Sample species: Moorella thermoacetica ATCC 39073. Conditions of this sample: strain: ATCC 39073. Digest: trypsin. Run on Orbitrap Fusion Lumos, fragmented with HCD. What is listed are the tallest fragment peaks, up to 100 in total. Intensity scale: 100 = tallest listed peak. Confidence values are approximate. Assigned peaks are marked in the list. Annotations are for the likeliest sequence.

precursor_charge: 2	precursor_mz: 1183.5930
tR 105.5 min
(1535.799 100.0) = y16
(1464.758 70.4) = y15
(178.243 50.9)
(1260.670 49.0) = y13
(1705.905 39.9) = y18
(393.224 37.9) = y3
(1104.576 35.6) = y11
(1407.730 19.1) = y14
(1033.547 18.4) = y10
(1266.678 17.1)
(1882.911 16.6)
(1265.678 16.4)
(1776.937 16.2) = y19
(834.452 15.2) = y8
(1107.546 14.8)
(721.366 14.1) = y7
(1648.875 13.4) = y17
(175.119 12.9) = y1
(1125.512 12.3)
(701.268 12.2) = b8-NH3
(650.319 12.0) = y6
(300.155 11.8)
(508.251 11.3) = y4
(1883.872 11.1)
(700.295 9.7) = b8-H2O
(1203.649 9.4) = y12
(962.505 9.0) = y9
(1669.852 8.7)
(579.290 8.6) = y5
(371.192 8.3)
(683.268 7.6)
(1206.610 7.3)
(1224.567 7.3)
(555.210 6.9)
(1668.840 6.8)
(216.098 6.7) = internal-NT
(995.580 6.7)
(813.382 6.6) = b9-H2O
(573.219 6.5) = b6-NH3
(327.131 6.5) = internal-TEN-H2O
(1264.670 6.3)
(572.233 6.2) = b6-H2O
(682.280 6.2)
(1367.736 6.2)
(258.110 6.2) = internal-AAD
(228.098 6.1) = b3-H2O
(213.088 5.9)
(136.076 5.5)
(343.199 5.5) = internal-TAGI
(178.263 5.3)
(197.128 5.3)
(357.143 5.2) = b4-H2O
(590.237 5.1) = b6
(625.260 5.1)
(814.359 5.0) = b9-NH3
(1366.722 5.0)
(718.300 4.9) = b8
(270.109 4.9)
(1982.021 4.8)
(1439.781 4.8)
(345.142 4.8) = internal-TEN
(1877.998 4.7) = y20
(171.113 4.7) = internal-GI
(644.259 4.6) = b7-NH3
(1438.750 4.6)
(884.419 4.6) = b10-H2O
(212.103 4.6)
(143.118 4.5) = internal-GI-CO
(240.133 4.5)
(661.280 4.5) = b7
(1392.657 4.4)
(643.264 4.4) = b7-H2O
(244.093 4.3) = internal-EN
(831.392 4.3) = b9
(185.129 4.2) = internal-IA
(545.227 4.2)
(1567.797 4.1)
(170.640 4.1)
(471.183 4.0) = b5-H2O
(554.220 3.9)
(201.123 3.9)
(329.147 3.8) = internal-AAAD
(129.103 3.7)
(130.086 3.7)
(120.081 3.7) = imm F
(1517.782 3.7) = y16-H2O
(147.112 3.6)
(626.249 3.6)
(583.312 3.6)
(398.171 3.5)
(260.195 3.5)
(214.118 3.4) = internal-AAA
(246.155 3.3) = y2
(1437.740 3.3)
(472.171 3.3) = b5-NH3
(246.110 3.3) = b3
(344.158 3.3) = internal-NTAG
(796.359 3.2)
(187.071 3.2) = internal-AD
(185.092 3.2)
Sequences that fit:
* SGTENTAGIAGFGVAAQLAAADFAR, 99%
Mods: none | Molecular formula: C102H160N30O35 | Precursor mass error: +2.2 ppm | Matched intensity: 66% | Cleavages seen: 21 of 24 | Precursor neutral mass: 2365.171 Da